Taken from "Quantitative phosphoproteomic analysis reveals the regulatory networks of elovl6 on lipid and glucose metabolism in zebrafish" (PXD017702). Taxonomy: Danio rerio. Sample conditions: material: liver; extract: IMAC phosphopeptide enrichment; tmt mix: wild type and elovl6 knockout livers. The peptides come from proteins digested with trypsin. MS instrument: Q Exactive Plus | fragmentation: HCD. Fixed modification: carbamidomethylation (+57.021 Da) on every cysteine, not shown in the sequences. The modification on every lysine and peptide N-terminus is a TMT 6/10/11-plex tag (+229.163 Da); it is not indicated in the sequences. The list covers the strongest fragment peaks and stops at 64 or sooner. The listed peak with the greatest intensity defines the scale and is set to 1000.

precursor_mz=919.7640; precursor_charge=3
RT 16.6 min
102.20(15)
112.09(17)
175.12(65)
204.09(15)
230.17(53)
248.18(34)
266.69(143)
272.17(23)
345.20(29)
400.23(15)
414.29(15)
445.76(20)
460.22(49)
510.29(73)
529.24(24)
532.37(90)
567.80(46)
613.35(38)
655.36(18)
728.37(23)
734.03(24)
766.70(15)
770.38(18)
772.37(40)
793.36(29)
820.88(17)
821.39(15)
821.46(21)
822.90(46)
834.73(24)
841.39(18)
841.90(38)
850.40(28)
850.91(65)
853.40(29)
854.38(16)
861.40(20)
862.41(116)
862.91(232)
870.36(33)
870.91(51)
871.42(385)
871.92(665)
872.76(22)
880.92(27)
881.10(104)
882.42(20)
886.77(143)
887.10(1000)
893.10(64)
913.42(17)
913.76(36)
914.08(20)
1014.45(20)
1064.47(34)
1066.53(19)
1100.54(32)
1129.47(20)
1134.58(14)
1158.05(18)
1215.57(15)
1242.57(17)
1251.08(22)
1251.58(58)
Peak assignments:
y1	175.12
y2	532.37
y2++	266.69
y6++	445.76
y7++	510.29
y8	1134.58
y8++	567.80
b1	345.20
b2	460.22
y15-H3PO4++	1100.54
y16-H3PO4++	1158.05
b3-H3PO4	529.24
b10-H3PO4++	820.88
b15-H3PO4++	1064.47
prec-H3PO4+++	887.10
prec-H2O+++	913.76
prec-NH3+++	914.08
immonium R-NH3	112.09
cleaved tag	230.17
Match: DDS[+79.9663]KHEEEDDETAADKR, very strong, 99%
Modifications: phosphorylation on S3 | Elemental formula: C101[13C]12H181N27[15N]3O47P | Precursor mass error: -1.6 ppm | Bond coverage: 7 of 16 | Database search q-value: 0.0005 | Source protein: Protein scribble homolog (scrib, Q4H4B6) | Neutral mass: 2756.270 Da